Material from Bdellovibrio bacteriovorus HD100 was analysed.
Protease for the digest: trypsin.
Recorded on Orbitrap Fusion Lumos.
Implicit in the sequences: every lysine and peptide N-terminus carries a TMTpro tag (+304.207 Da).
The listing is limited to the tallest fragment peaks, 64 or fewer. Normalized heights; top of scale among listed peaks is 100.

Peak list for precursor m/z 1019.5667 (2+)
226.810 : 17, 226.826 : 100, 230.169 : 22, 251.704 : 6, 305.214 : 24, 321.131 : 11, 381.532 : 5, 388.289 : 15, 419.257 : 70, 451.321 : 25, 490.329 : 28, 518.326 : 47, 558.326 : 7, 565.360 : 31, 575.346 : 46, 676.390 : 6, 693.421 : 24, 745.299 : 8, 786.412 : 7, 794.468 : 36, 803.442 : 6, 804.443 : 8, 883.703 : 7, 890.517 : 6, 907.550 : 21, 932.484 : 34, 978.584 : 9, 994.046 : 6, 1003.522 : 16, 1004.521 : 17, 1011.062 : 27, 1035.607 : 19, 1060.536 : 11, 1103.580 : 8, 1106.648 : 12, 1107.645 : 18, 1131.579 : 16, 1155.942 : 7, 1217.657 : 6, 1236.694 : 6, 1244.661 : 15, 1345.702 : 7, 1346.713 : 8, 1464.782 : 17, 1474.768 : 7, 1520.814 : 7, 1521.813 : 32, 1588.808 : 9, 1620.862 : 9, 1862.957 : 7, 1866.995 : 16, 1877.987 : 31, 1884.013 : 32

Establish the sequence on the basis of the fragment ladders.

Precursor record: m/z 1019.5667 | charge 2+ | neutral mass 2037.119 Da.

y series from the C-terminal end, starting value H2O + H+ (19.018):
y1 451.321: +432.303 = K(+304.21)
y2 565.360: +114.039 = N
y3 693.421: +128.061 = Q
y4 794.468: +101.047 = T
y5 907.550: +113.082 = L/I
y6 978.584: +71.034 = A
y7 1035.607: +57.023 = G
y8 1106.648: +71.041 = A
y(n) 1520.814: +414.166 = residues not identified by this step
From the last y ion to the whole peptide (MH+): 517.31 = a gap that fits G + R, or N + V, after taking off the terminal +304.21 (order open)

From the N-terminus, the b series, with one proton (1.007) as its origin:
b1 419.257: +418.250 = N with the terminal +304.21
b2 518.326: +99.069 = V
b3 575.346: +57.020 = G
b5 803.442: +228.096 = a gap that fits D + L/I, or E + V, or M + P, or N + N (order open)
b6 932.484: +129.042 = E
b7 1003.522: +71.038 = A
b8 1060.536: +57.014 = G
b9 1131.579: +71.043 = A
b10 1244.661: +113.082 = L/I
b11 1345.702: +101.041 = T
MH+ minus water minus the last b ion: 674.41 = residues not identified by this step

Partial sequence: NVG{228.096}EAGALTQNK. Mass does not tell L from I, so L stands for either.

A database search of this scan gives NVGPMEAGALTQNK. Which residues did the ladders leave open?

PM accounts for the 228.096 gap (calc. 228.093).
Peptide mass: 2037.117 Da (calculated).

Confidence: 0.99
Labelled peaks: 419.257 b1, 518.326 b2, 575.346 b3, 794.468 y4, 932.484 b6, 565.360 y2, 490.329 a2, 1011.062 parent-NH3²⁺, 451.321 y1, 693.421 y3, 305.214 intact tag, 907.550 y5, 1035.607 y7, 1004.521 b7 M+1, 1131.579 b9, 1003.522 b7, 1244.661 b10, 1106.648 y8, 1060.536 b8, 978.584 y6, 1346.713 b11 M+1, 1103.580 a9, 1345.702 b11, 786.412 b5-NH3, 1520.814 y12, 558.326 b3-NH3, 676.390 y3-NH3, 890.517 y5-NH3, 803.442 b5